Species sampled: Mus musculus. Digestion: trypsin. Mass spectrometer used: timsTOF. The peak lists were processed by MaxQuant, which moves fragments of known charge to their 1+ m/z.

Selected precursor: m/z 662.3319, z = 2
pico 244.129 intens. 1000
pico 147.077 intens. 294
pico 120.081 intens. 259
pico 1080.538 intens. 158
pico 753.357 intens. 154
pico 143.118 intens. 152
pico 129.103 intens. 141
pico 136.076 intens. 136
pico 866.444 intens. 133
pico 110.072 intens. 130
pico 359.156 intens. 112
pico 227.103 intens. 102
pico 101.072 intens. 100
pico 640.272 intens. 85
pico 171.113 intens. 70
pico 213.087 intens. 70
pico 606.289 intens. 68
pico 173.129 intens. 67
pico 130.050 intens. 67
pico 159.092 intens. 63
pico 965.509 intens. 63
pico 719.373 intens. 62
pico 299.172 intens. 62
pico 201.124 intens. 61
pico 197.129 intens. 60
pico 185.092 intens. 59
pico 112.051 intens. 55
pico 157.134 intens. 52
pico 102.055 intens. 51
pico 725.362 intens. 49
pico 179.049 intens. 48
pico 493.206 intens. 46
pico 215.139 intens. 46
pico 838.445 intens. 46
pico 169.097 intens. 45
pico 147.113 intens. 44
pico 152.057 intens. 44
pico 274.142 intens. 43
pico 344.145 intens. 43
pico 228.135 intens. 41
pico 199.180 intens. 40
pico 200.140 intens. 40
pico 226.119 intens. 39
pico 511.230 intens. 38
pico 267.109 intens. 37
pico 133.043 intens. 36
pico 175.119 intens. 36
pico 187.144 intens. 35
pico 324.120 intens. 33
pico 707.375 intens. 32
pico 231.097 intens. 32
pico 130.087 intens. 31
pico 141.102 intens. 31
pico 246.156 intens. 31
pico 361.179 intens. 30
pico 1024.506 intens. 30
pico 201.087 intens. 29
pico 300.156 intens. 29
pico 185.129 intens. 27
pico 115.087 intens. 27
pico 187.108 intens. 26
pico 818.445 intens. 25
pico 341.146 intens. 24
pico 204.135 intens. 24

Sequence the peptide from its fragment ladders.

Precursor record: m/z 662.3319 | charge 2+ | neutral mass 1322.649 Da.

y ladder (C-terminus first), start = water + proton (19.018):
y1 147.077: +128.059 = Q
y2 244.129: +97.052 = P
y3 359.156: +115.027 = D
MH+ exceeds the last y ion by 964.50, corresponding to a stretch that the mass alone does not identify

Here is the b series, read from the N-terminus and starting from a proton (1.007):
b? 511.230: +510.223 = a stretch that the mass alone does not identify
b? 640.272: +129.042 = E
b? 753.357: +113.085 = L/I
b? 866.444: +113.087 = L/I
b? 965.509: +99.065 = V
b? 1080.538: +115.029 = D
From the final b ion to the full peptide (MH+, water subtracted): 225.11 = possibly P + Q

These steps get as far as <gap 510.223>ELLVDPQ, leaving the gaps open. L = Leu or Ile.

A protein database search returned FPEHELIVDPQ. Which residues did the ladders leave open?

Gap 510.223 -> FPEH (510.223)
The whole peptide comes to 1322.651 Da, against 1322.649 measured.

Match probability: 0.99
Assignments:
* 101.072 = immonium Q
* 102.055 = immonium E
* 110.072 = immonium H
* 120.081 = immonium F
* 130.050 = y1-NH3
* 147.077 = y1
* 185.092 = internal-DP-CO
* 213.087 = internal-DP
* 226.119 = y2-H2O
* 227.103 = y2-NH3
* 244.129 = y2
* 267.109 = internal-EH
* 341.146 = y3-H2O
* 359.156 = y3
* 493.206 = internal-PEHE
* 511.230 = b4
* 606.289 = internal-PEHEL
* 640.272 = b5
* 719.373 = internal-PEHELI
* 725.362 = a6
* 753.357 = b6
* 838.445 = a7
* 866.444 = b7
* 965.509 = b8
* 1080.538 = b9